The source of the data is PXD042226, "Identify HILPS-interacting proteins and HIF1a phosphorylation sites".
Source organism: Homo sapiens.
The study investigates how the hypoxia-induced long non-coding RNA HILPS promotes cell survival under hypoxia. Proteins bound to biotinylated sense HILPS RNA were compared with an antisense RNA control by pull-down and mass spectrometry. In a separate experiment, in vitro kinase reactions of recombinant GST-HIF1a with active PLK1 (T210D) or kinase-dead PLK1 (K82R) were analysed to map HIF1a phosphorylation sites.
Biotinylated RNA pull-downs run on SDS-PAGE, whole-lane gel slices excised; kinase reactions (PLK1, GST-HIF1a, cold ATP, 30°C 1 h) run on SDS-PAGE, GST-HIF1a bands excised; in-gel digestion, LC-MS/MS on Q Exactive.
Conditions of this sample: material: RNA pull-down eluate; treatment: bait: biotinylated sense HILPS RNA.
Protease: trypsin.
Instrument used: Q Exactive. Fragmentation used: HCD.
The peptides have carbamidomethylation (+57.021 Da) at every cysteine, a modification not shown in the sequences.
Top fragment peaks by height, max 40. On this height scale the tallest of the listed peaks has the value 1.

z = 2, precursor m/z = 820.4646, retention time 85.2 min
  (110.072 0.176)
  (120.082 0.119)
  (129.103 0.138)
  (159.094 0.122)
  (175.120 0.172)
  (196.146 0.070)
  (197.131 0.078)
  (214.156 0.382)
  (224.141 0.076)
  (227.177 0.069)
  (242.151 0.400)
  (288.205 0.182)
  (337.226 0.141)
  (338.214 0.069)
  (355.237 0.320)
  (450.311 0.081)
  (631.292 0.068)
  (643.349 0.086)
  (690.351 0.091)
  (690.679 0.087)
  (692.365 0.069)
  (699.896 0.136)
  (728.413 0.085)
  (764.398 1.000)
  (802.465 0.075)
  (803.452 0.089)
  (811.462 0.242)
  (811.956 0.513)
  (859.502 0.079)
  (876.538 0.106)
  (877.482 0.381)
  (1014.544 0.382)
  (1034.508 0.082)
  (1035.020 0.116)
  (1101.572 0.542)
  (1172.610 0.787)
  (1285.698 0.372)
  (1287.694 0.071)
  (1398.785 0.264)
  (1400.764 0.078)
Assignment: QILIASHLPSYELR - 0.99
Modified residues: none
Chemical formula: C75H122N20O21
Calculated mass: 1638.9093 Da
Matched intensity: 83%
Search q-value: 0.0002
Precursor neutral mass: 1638.915 Da
Residues the ladder does not order: Q1-I2, P9-E12
Fragment assignments:
m/z 110.07: Imm-H
m/z 175.12: y1
m/z 214.16: a2
m/z 224.14: b2-H2O
m/z 227.18: int. IL
m/z 242.15: b2
m/z 288.21: y2
m/z 337.23: b3-H2O
m/z 338.21: b3-NH3
m/z 355.24: b3
m/z 450.31: b4-H2O
m/z 643.35: y11²⁺
m/z 699.90: y12²⁺
m/z 764.40: y6
m/z 811.46: p-H2O²⁺
m/z 811.96: p-NH3²⁺
m/z 859.50: b8-NH3
m/z 876.54: b8
m/z 877.48: y7
m/z 1014.54: y8
m/z 1101.57: y9
m/z 1172.61: y10
m/z 1285.70: y11
m/z 1398.79: y12